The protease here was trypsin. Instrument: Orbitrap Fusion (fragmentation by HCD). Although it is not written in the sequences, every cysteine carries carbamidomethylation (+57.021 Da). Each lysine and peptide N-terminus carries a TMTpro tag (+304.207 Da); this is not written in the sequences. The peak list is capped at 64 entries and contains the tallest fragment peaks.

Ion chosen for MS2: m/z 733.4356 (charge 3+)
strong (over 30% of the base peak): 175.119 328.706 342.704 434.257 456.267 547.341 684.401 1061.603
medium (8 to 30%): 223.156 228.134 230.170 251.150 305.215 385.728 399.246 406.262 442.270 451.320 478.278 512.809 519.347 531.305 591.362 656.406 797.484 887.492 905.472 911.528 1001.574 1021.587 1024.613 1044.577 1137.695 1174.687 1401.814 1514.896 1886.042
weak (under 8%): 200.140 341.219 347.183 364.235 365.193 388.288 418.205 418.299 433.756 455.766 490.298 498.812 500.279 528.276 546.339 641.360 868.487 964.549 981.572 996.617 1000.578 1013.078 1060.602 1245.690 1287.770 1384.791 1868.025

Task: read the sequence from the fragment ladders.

The neutral mass of the precursor (m/z 733.4356, 3+) is 2197.285 Da.

Reading the y ions from the C-terminus, with water plus a proton (19.018) as the start:
y1 175.119: +156.101 = R
y3 418.205: +243.086 = a gap, perhaps D + Q, or E + N, or G + W
y5 964.549: +546.344 = a gap, perhaps K(+304.21) + N
y6 1061.603: +97.054 = P
y7 1174.687: +113.084 = L/I
y8 1287.770: +113.083 = L/I
y9 1401.814: +114.044 = N
y10 1514.896: +113.082 = L/I
Step from the final y ion to the whole peptide (MH+): 683.40 = a gap, left open

Beginning at a proton (1.007), read the b ions from the N-terminus:
b1 434.257: +433.250 = E with the terminal +304.21
b2 547.341: +113.084 = L/I
b3 684.401: +137.060 = H
b4 797.484: +113.083 = L/I
b5 911.528: +114.044 = N
b6 1024.613: +113.085 = L/I
b7 1137.695: +113.082 = L/I

Together the steps give ELHLNLLP<gap 546.344><gap 243.086>R, with each open stretch written as its mass. Mass does not tell L from I, so L stands for either.

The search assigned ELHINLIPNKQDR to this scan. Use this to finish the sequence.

546.344: NK(tmtpro), 546.345 by calculation
243.086: QD, 243.086 by calculation
Peptide mass: 2197.283 Da (calculated).

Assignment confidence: very strong
Peak assignments: 175.12: y1; 418.21: y3; 964.55: y5; 1061.60: y6; 531.31: y6 2+; 1174.69: y7; 1287.77: y8; 1401.81: y9; 1514.90: y10; 434.26: b1; 547.34: b2; 684.40: b3; 342.70: b3 2+; 797.48: b4; 399.25: b4 2+; 911.53: b5; 456.27: b5 2+; 1024.61: b6; 512.81: b6 2+; 1137.70: b7; 1044.58: y6-NH3; 1384.79: y9-NH3; 406.26: a1; 519.35: a2; 656.41: a3; 996.62: a6; 200.14: int IN-CO; 223.16: int LH-CO; 228.13: int IN; 251.15: int LH; 341.22: int INL; 364.24: int LHI; 365.19: int HIN; 478.28: int LHIN; 887.49: int PNKQD; 305.22: cleaved tag